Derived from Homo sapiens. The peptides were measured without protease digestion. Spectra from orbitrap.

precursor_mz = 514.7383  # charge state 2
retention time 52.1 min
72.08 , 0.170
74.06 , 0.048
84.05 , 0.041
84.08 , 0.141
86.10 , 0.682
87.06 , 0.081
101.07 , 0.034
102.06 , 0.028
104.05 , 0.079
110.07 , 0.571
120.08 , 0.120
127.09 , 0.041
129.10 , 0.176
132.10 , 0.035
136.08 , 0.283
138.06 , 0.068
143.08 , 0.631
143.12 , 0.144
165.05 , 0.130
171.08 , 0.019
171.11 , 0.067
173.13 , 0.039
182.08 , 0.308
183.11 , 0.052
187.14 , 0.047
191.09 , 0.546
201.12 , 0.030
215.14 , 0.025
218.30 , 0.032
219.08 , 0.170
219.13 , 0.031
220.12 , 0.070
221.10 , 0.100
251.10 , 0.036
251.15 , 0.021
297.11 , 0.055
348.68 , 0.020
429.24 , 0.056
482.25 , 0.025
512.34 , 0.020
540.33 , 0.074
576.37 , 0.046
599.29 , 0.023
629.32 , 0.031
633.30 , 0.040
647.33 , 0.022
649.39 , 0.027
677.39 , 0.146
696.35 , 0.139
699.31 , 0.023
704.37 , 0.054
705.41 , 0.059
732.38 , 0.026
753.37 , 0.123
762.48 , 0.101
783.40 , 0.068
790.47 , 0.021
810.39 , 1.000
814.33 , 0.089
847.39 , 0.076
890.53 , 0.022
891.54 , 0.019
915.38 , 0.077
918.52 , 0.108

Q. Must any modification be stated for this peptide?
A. Nope.

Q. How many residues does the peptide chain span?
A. 9 residues in total.

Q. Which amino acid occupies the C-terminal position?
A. Y, that is, tyrosine.

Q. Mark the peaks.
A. y1 +Y at 182.08, y4 +NRF at 599.29, y5 +P at 696.35, y5++ at 348.68, y6 +G at 753.37, y7 +G at 810.39, b2 +SM at 219.08, b8 at 847.39, a2 at 191.09, imm N at 87.06, imm M at 104.05, imm F at 120.08, imm Y at 136.08

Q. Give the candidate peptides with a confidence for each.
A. SMGGPNRFY
Confidence in the match: 0.99

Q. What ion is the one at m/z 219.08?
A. m/z 219.08 is b2: the first 2 residues (SM), charge 1+.

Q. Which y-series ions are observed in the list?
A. y1, y4, y5, y6 and y7.

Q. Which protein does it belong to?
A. DNA (cytosine-5)-methyltransferase 1 (DNMT1, P26358), residues 1076 to 1084.

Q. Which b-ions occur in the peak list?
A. b2 and b8.